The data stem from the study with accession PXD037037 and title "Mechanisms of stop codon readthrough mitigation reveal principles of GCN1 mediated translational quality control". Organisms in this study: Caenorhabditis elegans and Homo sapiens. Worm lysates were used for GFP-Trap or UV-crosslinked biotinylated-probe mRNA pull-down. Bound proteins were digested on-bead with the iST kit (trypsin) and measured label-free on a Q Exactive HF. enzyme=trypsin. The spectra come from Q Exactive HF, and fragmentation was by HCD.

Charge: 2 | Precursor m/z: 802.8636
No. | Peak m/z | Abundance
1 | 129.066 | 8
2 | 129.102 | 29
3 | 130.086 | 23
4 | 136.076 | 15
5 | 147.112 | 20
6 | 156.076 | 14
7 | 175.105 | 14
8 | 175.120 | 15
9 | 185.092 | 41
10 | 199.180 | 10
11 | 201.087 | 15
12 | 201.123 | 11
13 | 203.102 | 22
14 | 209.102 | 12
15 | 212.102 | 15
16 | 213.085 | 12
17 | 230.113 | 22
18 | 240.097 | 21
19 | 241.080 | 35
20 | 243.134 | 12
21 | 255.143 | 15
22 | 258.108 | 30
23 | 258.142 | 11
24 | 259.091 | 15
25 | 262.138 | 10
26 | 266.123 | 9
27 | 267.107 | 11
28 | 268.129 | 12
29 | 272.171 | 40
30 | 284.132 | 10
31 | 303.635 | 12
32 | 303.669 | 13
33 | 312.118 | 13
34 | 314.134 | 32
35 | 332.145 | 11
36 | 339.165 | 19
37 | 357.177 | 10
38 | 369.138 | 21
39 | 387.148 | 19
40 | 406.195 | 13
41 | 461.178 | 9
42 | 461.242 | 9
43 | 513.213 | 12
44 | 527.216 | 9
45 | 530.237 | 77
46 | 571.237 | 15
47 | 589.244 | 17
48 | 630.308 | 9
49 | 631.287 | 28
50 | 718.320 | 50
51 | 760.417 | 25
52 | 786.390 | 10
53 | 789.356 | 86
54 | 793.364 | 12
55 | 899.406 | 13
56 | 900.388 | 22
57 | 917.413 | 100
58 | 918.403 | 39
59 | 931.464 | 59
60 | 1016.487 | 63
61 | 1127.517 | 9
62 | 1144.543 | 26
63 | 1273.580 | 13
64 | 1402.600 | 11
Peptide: unidentified